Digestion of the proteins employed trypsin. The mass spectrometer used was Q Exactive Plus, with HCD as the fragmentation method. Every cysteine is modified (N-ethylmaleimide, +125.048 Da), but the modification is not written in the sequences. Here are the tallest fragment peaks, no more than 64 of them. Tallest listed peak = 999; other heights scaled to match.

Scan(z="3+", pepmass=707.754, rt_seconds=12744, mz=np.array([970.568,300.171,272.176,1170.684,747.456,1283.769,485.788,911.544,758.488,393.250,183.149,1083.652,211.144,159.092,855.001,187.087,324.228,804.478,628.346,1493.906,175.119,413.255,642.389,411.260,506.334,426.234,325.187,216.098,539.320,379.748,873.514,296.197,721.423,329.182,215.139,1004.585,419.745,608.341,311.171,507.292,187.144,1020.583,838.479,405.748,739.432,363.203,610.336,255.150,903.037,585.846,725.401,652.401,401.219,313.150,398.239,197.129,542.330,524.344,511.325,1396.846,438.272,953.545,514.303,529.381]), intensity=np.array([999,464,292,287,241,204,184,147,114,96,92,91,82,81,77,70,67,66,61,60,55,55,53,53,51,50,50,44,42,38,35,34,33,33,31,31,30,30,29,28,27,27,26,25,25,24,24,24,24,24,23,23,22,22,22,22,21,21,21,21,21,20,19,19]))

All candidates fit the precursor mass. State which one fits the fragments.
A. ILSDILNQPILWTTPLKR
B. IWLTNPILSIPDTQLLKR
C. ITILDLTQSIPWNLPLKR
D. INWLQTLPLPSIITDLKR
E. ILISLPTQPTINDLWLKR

The answer is B.

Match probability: 0.99
Peak labels: {"970.57": "y8", "300.17": "b2", "272.18": "a2", "1170.68": "y10", "747.46": "y13^2", "1283.77": "y11", "485.79": "y8^2", "911.54": "y16^2", "758.49": "y6", "183.15": "int(PI-28)", "1083.65": "y9", "211.14": "int(PI)", "159.09": "imm W", "855.00": "y15^2", "324.23": "int(PIL)", "804.48": "y14^2", "628.35": "b5", "1493.91": "y13", "175.12": "y1", "413.26": "b3", "642.39": "y11^2", "411.26": "int(PILS)", "426.23": "int(LTNP)", "325.19": "int(NPI)", "216.10": "int(TN)", "379.75": "y6^2", "873.51": "y7", "329.18": "int(LTN)", "215.14": "int(LT)", "1004.59": "y17^2", "311.17": "int(LTN-18)", "187.14": "int(LT-28)", "1020.58": "b9-18", "838.48": "b7", "610.34": "b5-18", "903.04": "y16-17^2", "585.85": "y10^2", "725.40": "b6", "401.22": "int(WLT)", "313.15": "int(TNP)", "197.13": "int(LT-18)", "542.33": "y9^2", "524.34": "int(PILSI)", "1396.85": "y12", "438.27": "int(NPIL)", "953.55": "y8-17", "514.30": "b4", "529.38": "y4"}